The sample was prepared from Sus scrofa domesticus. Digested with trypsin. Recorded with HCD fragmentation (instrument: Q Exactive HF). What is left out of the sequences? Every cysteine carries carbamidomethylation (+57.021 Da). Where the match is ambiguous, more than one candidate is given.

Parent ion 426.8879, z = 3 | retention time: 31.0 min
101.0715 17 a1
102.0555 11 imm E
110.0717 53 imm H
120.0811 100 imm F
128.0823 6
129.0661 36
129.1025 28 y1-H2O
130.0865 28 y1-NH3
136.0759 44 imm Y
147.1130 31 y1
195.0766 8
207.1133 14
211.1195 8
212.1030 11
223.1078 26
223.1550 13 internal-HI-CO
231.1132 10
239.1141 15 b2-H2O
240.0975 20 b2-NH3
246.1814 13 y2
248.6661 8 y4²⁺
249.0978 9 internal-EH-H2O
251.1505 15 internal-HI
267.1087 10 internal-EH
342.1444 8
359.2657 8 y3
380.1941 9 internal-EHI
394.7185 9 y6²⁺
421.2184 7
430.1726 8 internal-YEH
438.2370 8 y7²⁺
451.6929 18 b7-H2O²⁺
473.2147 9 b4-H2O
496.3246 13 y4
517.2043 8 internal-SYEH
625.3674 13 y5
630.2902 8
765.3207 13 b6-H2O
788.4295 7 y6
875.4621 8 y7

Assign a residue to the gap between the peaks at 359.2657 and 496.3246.
With a residue mass of 137.0589, histidine (H) matches the gap of 137.0589.

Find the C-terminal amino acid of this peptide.
Lysine (K)

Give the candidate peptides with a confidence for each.
QQFSYEHIVK (prob. 99%)

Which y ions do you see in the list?
y1, y2, y3, y4, y5, y6 and y7.

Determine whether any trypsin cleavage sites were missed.
There are none.